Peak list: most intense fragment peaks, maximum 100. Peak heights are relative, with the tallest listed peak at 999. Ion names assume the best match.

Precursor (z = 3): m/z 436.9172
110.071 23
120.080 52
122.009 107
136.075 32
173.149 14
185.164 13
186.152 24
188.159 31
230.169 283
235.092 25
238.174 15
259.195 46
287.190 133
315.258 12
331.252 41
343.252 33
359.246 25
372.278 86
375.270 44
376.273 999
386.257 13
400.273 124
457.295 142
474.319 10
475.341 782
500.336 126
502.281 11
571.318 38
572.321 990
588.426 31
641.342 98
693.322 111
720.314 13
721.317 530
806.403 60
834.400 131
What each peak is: 230.169 [tag ion], 238.174 [y2(2+)], 259.195 [a1], 287.190 [b1], 359.246 [y1-NH3], 372.278 [a2], 376.273 [y1], 400.273 [b2], 457.295 [b3], 475.341 [y2], 572.321 [b4], 588.426 [y3], 693.322 [a5], 721.317 [b5], 806.403 [a6], 834.400 [b6]
Proposed peptide: (tmt)-GLGDC(mmts)LVK(tmt)
Assignment confidence: 99%
Also possible: n/a
Elemental formula: C51[13C]8H103N11[15N]2O15S2; Calculated mass: 1307.7347 Da; Residues the ladder does not order: none

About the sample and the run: The study's record names Mus musculus and Rattus norvegicus. Proteolysis was carried out with trypsin. The mass spectrometer was Q Exactive HF.